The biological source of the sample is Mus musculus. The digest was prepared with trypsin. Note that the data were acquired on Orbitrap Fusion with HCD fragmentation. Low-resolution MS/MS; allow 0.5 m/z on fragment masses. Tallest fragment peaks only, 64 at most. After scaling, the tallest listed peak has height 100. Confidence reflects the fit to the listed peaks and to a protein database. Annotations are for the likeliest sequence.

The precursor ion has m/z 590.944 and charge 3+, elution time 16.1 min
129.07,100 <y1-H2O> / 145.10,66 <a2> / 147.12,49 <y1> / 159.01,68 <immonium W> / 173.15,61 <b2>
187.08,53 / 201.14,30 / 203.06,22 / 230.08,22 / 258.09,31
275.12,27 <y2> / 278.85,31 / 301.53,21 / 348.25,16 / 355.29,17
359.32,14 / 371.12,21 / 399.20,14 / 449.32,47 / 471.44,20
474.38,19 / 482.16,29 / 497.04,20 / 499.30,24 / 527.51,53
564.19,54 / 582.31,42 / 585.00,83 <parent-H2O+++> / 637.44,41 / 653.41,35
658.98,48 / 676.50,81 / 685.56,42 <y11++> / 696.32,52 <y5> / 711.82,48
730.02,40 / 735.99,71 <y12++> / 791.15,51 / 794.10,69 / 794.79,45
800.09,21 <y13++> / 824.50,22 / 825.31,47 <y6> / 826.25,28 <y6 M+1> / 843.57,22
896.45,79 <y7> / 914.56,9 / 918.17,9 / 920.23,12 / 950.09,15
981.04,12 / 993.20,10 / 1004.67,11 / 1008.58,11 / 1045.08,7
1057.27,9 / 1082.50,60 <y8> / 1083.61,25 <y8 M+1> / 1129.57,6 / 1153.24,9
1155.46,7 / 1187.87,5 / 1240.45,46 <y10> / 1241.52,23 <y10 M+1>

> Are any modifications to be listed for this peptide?
No, none to report.

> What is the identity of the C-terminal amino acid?
Lysine [K].

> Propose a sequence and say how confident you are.
ATQTESAWAEEYEKK
Estimated probability: 0.99

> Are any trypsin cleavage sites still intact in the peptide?
Missed cleavages: 1; C-terminal to K14.